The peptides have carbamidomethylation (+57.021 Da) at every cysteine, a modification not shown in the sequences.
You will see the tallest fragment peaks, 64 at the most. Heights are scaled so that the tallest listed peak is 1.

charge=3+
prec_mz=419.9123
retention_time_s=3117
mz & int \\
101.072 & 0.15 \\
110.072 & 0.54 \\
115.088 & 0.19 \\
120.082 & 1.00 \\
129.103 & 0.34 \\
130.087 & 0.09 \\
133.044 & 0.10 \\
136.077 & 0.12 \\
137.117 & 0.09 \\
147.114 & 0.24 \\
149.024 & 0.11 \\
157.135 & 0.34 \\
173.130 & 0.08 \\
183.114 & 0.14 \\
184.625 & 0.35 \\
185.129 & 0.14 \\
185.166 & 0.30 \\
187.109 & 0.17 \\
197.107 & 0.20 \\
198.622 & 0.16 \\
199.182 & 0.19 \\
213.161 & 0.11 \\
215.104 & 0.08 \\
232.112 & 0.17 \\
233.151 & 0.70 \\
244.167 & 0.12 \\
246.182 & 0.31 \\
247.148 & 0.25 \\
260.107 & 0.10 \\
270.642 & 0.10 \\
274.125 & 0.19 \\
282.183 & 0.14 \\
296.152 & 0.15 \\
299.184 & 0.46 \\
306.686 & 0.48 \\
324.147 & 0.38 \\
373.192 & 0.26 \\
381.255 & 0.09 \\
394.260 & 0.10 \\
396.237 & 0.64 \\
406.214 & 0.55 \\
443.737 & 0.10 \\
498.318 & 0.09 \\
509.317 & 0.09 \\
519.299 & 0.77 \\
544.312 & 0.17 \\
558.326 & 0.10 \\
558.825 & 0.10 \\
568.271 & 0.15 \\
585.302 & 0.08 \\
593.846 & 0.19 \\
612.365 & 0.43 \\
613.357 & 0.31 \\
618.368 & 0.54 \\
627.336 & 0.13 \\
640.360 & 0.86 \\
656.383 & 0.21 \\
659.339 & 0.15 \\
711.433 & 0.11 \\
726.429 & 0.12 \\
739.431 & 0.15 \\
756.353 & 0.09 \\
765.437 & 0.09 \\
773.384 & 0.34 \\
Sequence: AARPPFVICVK - firm
Mods: only the fixed ones | Formula: C58H96N16O13S | Bonds covered: 10 of 10 | Measured neutral mass: 1256.715 Da | Stretches of unproven order: none
Assigned peaks:
| m/z | ion |
|---|---|
| 120.082 | F immonium |
| 640.360 | b6+ |
| 519.299 | y4+ |
| 396.237 | b4+ |
| 406.214 | y3+ |
| 618.368 | y5+ |
| 299.184 | b3+ |
| 612.365 | a6+ |
| 129.103 | y1-H2O+ |
| 246.182 | y2+ |
| 185.166 | int VI-CO |
| 373.192 | int VIC |
| 247.148 | b5++ |
| 147.114 | y1+ |
| 115.088 | a2+ |
| 274.125 | int IC |
| 593.846 | y10++ |
| 232.112 | int CV-CO |
| 198.622 | b4++ |
| 739.431 | b7+ |
| 711.433 | a7+ |
| 213.161 | int VI |
| 558.825 | y9++ isotope |
| 133.044 | C(cam) immonium |
| 260.107 | int CV |
| 558.326 | y9++ |
| 130.087 | y1-NH3+ |
| 765.437 | y6+ |

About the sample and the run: Organism: Homo sapiens. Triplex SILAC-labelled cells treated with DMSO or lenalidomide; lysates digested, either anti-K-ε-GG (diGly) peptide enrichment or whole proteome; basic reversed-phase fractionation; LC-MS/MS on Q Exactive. The sample: extract: whole proteome; method: triplex SILAC (light/medium/heavy), basic reversed-phase fractionation, Q Exactive; silac mix: light DMSO, medium lenalidomide 1 uM, heavy lenalidomide 10 uM; fraction: 16. For digestion, trypsin was used. Precursor fragmentation: HCD.